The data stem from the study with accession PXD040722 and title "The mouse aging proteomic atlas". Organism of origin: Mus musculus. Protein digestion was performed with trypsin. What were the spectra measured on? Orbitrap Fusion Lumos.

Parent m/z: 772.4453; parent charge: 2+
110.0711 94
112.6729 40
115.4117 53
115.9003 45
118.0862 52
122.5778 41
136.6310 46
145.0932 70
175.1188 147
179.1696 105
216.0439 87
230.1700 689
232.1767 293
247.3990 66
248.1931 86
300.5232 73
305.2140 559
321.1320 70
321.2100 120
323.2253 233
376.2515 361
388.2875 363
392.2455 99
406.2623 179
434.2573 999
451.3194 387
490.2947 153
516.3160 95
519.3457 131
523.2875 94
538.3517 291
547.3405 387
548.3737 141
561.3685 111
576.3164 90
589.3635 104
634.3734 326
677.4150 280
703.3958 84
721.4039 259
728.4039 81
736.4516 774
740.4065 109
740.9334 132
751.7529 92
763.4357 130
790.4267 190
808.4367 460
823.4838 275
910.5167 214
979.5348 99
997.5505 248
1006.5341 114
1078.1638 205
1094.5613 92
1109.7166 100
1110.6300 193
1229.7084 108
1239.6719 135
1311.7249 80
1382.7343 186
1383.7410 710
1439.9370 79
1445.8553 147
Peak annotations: 305.21 is whole tag | 406.26 is a1 | 434.26 is b1 | 451.32 is y1 | 519.35 is a2 | 538.35 is y2 | 547.34 is b2 | 634.37 is b3 | 703.40 is b4-H2O | 721.40 is b4 | 736.45 is y4 | 763.44 is prec-H2O²⁺ | 790.43 is b5-H2O | 808.44 is b5 | 823.48 is y5 | 910.52 is y6 | 979.53 is y7-H2O | 997.55 is y7 | 1006.53 is b7 | 1110.63 is y8
Suggested sequence: [TMTpro]-EISSSPTSK[TMTpro]
ID confidence: near certain
Mass error: +0.7 ppm | Intensity explained: 49% | Cleavages seen: 7 of 8 | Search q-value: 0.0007 | Species: Mus musculus